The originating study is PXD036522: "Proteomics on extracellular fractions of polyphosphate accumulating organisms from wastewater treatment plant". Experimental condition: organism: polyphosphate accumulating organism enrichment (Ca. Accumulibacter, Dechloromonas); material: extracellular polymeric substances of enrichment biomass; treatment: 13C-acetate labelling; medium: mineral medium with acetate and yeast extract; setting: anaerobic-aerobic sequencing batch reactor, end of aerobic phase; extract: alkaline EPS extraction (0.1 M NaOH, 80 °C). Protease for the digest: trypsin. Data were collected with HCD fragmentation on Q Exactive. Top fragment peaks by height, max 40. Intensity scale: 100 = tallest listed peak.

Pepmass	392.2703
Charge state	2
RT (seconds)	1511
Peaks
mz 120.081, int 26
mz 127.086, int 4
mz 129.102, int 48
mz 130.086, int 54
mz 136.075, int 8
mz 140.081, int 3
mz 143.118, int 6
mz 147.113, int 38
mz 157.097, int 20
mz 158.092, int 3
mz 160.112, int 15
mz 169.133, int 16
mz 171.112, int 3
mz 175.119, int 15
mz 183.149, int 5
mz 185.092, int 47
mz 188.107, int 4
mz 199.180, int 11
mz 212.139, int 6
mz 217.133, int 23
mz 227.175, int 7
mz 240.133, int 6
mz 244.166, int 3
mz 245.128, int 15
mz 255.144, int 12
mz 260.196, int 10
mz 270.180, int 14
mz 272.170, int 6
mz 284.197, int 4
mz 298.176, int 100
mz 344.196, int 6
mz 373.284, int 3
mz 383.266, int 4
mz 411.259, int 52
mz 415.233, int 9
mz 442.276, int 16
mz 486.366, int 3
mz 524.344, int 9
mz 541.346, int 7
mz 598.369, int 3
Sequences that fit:
* SLPLIIK: medium, 75%
Measured neutral mass: 782.526 Da
Interpreted peaks: y1-18 129.102 | y1-17 130.086 | y1 147.113 | internal LI-28 199.180 | internal LI 227.175 | y2 260.196 | a3 270.180 | b3 298.176 | y3 373.284 | prec-18^2+ 383.266 | b4 411.259 | y4 486.366 | b5 524.344